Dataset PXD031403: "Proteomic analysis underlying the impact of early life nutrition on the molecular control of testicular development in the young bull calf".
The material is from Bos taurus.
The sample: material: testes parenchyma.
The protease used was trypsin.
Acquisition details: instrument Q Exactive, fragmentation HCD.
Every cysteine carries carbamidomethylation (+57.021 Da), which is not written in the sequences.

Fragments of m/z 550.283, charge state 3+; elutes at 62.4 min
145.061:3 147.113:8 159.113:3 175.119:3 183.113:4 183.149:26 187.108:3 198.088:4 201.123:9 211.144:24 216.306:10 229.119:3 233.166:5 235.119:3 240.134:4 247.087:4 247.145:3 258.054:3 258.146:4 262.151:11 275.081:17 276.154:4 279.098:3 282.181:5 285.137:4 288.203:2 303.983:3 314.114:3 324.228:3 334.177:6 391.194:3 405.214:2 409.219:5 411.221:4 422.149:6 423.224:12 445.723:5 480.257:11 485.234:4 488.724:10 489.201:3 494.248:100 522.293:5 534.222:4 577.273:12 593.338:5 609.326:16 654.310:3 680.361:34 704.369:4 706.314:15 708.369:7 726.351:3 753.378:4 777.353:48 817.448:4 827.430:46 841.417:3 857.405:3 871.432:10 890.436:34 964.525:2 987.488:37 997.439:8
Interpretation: GSASVFIPHVTENYK
Est. probability: 90%
Calculated mass: 1647.8257 Da
Share of listed intensity explained: 34%
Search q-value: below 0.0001
Source protein: Ubiquitin like modifier activating enzyme 7 (UBA7, F6Q4D3)
Precursor neutral mass: 1647.827 Da
Order not shown by the fragments: G1-S2, A3-I7, T11-Y14
Fragment ions: y1+ = 147.113, y5+ = 654.310, y6+ = 753.378, y7+ = 890.436, y7++ = 445.723, y8+ = 987.488, y8++ = 494.248, b2+ = 145.061, y12-H2O++ = 708.369, b3-H2O+ = 198.088, internal ASV-H2O = 240.134, internal ASV = 258.146, internal SVF = 334.177, internal ASVF = 405.214
Another precursor seems to contribute: IPLAEWESR, charge 2, m/z 550.79; its peaks: y1+ = 175.119, b2+ = 211.144, y2+ = 262.151, b3+ = 324.228, y3+ = 391.194, y4+ = 577.273, y5+ = 706.314, y6+ = 777.353